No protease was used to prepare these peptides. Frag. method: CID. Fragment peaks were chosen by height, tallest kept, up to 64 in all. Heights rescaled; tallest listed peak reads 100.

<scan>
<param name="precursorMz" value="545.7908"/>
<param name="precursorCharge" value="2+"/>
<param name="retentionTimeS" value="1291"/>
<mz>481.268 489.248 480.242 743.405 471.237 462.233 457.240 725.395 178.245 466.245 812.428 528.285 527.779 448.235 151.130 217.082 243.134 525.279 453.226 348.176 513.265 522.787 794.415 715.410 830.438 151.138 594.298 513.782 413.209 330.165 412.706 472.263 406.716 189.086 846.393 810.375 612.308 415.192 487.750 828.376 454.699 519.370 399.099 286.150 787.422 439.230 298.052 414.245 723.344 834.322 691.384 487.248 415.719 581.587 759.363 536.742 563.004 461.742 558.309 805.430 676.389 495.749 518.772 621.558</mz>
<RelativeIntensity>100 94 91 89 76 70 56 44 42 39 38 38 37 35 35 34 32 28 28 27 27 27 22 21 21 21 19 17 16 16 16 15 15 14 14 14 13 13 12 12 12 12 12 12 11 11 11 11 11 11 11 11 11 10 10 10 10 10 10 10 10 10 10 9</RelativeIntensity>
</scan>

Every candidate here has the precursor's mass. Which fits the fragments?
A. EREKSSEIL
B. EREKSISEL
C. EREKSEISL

It's B: EREKSISEL. The matched b and y ions number 7 for A, 10 for B and 7 for C.

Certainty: near certain, 99%
Assigned peaks: 348.176 y3 | 676.389 y6 | 805.430 y7 | 481.268 y8++ | 286.150 b2 | 415.192 b3 | 743.405 b6 | 830.438 b7 | 415.719 b7++ | 480.242 b8++ | 243.134 y2-H2O | 330.165 y3-H2O | 787.422 y7-H2O | 472.263 y8-H2O++ | 525.279 b4-H2O | 612.308 b5-H2O | 725.395 b6-H2O | 812.428 b7-H2O | 406.716 b7-H2O++ | 471.237 b8-H2O++ | 715.410 a6 | 189.086 int. SE-CO | 217.082 int. SE | 414.245 int. REK